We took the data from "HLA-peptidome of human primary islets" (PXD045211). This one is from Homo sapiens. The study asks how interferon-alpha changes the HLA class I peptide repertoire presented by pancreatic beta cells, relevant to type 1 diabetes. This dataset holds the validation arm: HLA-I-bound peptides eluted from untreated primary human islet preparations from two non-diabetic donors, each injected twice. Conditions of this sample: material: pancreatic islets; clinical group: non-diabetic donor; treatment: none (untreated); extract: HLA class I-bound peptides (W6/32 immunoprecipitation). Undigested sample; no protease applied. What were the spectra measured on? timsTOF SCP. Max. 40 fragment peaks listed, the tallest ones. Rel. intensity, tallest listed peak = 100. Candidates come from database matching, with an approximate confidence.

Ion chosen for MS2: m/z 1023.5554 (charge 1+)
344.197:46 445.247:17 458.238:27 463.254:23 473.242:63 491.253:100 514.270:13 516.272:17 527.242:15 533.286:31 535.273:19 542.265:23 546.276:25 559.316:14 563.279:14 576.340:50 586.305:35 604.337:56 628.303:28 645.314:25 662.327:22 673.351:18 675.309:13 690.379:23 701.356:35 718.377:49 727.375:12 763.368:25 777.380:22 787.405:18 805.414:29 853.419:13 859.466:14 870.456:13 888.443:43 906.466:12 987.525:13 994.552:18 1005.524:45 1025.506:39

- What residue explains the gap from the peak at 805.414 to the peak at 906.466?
  Subtraction gives 101.052, which matches the residue mass of threonine (T) (101.048).

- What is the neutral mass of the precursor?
  1022.548 Da, where the mass equals 1 times (m/z − 1.00728).

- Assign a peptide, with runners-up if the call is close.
  FLTEINSTV (99%)

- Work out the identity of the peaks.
  a4+	463.254
b4-H2O+	473.242
b4+	491.253
y5-NH3+	516.272
y5+	533.286
a5+	576.340
b5-H2O+	586.305
b5+	604.337
y6-NH3+	645.314
y6+	662.327
a6+	690.379
b6-NH3+	701.356
b6+	718.377
y7+	763.368
b7-H2O+	787.405
b7+	805.414
y8-NH3+	859.466
b8-H2O+	888.443
b8+	906.466
prec-H2O+	1005.524